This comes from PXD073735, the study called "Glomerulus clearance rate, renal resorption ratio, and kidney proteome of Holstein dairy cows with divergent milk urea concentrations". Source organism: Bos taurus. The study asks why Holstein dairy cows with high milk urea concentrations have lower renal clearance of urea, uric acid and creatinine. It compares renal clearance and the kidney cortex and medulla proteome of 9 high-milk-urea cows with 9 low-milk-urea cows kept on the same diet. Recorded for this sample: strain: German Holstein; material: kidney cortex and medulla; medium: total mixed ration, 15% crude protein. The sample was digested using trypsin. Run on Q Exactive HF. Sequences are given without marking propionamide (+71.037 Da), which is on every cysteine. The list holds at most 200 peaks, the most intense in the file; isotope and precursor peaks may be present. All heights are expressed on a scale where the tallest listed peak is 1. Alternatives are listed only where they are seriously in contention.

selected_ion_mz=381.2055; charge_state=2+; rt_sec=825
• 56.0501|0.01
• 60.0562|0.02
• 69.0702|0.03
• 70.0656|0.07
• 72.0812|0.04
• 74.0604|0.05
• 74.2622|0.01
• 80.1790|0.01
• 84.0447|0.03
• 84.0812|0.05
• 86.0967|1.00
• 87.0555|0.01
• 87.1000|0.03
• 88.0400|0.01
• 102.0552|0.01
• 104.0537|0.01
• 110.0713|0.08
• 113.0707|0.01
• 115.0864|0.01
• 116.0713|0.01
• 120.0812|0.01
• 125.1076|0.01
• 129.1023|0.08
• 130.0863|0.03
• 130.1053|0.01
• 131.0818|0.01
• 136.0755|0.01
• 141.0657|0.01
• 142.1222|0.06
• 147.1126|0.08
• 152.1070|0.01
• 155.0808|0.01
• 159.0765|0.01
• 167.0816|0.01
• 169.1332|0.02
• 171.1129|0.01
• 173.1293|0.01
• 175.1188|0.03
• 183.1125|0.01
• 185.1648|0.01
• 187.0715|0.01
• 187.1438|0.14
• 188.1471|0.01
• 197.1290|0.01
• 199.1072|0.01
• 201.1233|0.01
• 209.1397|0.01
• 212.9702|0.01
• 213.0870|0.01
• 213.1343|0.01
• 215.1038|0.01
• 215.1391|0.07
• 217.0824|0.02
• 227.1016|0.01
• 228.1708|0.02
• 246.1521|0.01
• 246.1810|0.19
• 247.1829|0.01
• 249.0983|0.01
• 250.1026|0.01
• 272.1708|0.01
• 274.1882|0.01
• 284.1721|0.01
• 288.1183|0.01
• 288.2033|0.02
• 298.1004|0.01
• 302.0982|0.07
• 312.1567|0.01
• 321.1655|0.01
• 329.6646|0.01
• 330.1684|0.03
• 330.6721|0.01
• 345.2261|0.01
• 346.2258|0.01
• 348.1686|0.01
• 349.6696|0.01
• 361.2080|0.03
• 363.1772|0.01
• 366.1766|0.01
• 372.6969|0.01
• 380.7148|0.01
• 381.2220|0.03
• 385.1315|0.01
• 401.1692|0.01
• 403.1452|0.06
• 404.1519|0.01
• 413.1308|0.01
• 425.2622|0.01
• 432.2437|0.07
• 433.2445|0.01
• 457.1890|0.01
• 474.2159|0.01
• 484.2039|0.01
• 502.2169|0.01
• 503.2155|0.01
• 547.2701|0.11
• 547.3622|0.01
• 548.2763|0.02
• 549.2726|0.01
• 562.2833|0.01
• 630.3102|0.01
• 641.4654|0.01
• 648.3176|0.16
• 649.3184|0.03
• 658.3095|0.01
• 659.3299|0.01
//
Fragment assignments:
mz,ion
147.1126,y1 +K
246.1810,y2 +V
361.2080,y3 +D
432.2437,y4 +A
547.2701,y5 +D
648.3176,y6 +T
215.1391,b2 +IT
330.1684,b3 +D
129.1023,y1-H2O
130.0863,y1-NH3
228.1708,y2-H2O
630.3102,y6-H2O
197.1290,b2-H2O
312.1567,b3-H2O
187.1438,a2
372.6969,precursor-NH3(2+)
159.0765,int. DA-CO
187.0715,int. DA
215.1038,int. DV
217.0824,int. TD
288.1183,int. TDA
302.0982,int. DAD
401.1692,int. DADV
403.1452,int. TDAD
72.0812,V immonium
74.0604,T immonium
84.0812,K-NH3 immonium
86.0967,L/I immonium
88.0400,D immonium
87.1000,L/I immonium+i
130.1053,y1-H2O+i
188.1471,a2+i
247.1829,y2+i
404.1519,int. TDAD+i
433.2445,y4+i
548.2763,y5+i
649.3184,y6+i
Peptide: ITDADVK, probability 0.99
Modified residues: none
Formula: C32H56N8O13
Calculated mass: 760.3967 Da
Intensity explained: 74%
Cleavages seen: 6 of 6
Source protein: Large ribosomal subunit protein mL46 (MRPL46, Q3SZ22)
Location: 135-141
Protein's organism: Bos taurus
Order taken from the database: none